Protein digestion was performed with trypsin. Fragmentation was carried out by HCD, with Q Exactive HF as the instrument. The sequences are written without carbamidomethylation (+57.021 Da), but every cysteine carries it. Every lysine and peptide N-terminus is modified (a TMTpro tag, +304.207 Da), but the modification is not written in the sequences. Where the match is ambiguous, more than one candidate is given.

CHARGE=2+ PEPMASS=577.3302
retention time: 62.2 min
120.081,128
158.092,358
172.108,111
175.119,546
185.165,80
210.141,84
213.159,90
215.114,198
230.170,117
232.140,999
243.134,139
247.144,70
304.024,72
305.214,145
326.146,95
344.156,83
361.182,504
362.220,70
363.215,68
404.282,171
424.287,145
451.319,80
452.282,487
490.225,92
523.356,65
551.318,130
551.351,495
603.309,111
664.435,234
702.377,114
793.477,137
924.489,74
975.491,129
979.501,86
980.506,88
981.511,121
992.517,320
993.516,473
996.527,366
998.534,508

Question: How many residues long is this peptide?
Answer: 7 residues long.

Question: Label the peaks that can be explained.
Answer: 120.08 (immonium F) | 158.09 (y1-NH3) | 175.12 (y1) | 185.17 (internal VL-CO) | 213.16 (internal VL) | 215.11 (y2-NH3) | 232.14 (y2) | 243.13 (internal LE) | 305.21 (tag ion) | 344.16 (y3-NH3) | 361.18 (y3) | 424.29 (a1) | 452.28 (b1) | 490.23 (y4) | 523.36 (a2) | 551.35 (b2) | 603.31 (y5) | 664.44 (b3) | 702.38 (y6) | 793.48 (b4)

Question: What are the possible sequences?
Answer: FVLEEGR
Estimated confidence: very strong, 99%
Alternative assignments: none found

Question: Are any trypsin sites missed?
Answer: None.

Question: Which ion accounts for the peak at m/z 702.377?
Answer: That's y6 at m/z 702.377, in other words the last 6 residues (VLEEGR), charge 1+.